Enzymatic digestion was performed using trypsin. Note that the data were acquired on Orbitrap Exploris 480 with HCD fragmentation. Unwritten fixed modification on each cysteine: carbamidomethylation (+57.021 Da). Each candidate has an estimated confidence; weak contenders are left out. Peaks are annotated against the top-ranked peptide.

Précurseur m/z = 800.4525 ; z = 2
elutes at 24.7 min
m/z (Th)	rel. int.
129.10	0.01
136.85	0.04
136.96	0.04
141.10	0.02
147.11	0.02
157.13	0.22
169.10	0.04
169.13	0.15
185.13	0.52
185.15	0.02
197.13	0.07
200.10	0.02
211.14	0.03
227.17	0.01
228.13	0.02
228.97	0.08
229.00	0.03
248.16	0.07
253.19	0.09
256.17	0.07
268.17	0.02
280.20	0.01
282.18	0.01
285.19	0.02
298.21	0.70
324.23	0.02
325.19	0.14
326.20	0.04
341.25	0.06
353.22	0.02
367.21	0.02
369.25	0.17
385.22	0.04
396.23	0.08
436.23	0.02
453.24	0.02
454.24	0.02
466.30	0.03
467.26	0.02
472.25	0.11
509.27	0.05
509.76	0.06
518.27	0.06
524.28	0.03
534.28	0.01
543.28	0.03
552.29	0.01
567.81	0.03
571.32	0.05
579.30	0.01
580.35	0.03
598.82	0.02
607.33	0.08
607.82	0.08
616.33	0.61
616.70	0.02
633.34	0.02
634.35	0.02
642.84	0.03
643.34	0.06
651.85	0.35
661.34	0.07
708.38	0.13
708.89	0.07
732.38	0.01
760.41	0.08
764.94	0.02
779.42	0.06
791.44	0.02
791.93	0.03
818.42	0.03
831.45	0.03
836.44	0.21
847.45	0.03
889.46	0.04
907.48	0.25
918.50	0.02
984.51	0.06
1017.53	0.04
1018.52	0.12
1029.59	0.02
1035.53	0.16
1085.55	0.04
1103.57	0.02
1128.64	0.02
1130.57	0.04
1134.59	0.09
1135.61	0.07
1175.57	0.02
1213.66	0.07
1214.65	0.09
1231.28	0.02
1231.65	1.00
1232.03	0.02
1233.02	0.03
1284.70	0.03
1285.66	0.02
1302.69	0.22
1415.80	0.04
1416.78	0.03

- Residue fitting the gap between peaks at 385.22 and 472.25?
  A gap of 87.03 fits serine (S), residue mass 87.03.

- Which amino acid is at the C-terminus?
  Lysine, written K.

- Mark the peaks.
  y_1 (147.11), y_2 (248.16), y_3 (385.22), y_4 (472.25), y_5 (571.32), y_6 (708.38), y_7 (779.42), y_8 (836.44), y_9 (907.48), y_9++ (454.24), y_10 (1035.53), y_10++ (518.27), y_11 (1134.59), y_11++ (567.81), y_12 (1231.65), y_12++ (616.33), y_13 (1302.69), y_13++ (651.85), b_2 (185.13), b_3 (298.21), b_4 (369.25), b_5 (466.30), b_11 (1029.59), y_1-H2O (129.10), y_3-H2O (367.21), y_8-H2O (818.42), y_9-H2O (889.46), y_10-H2O (1017.53), y_10-H2O++ (509.27), y_10-NH3++ (509.76), y_12-H2O++ (607.33), y_12-NH3++ (607.82), y_13-NH3 (1285.66), y_13-H2O++ (642.84), y_13-NH3++ (643.34), b_3-H2O (280.20), a_2 (157.13), a_4 (341.25), int. AP-CO (141.10), int. AP (169.10), int. PV-CO (169.13), int. PV (197.13), int. QA (200.10), int. LI (227.17), int. VQ (228.13), int. APV (268.17), int. IAP (282.18), int. PVQ (325.19), int. APVQ (396.23), int. PVQAG (453.24), int. PVQAGA (524.28)

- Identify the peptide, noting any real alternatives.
  1) ALIAPVQAGAHVSHTK - 99%

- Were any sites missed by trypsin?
  None were missed.

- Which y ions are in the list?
  y1, y2, y3, y4, y5, y6, y7, y8, y9, y10, y11, y12 and y13.

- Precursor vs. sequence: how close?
  The expected m/z is 800.4519, making the error +0.7 ppm.